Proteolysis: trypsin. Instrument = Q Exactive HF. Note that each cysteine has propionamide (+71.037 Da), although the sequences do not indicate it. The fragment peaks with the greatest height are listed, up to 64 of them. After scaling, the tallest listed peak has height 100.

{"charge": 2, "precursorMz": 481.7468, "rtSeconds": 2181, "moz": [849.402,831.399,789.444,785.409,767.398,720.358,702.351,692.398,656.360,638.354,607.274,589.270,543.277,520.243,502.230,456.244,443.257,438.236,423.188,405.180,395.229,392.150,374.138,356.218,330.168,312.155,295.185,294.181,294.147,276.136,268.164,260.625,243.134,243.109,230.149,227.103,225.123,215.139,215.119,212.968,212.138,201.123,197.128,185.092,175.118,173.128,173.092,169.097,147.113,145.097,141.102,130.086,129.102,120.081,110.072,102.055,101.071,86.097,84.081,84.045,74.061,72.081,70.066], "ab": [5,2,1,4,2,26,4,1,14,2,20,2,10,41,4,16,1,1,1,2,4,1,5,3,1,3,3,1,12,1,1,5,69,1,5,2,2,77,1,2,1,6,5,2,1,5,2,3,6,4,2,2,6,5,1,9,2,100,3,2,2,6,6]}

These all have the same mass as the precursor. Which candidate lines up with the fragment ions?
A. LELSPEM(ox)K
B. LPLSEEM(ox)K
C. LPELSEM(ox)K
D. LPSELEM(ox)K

(A)
Compare the matched b and y ions: 10 for A, 4 for B, 5 for C and 4 for D.

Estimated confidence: very high
Annotation:
86.097 → immonium L/I
215.139 → a2
243.134 → b2
520.243 → y4
720.358 → y6
607.274 → y5
456.244 → y4-CH4SO
656.360 → y6-CH4SO
294.147 → y2
543.277 → y5-CH4SO
102.055 → immonium E
201.123 → internal LS
70.066 → immonium P
129.102 → y1-H2O
147.113 → y1
374.138 → internal PEM(ox)
173.128 → internal LS-CO
260.625 → y4(2+)
849.402 → y7
230.149 → y2-CH4SO
502.230 → y4-H2O
702.351 → y6-H2O
312.155 → internal ELS-H2O
84.081 → immonium K-NH3
356.218 → b3
227.103 → internal PE
84.045 → immonium E-H2O
130.086 → y1-NH3
405.180 → y3-H2O
185.092 → internal SP
225.123 → b2-H2O
589.270 → y5-H2O
423.188 → y3
276.136 → y2-H2O
330.168 → internal ELS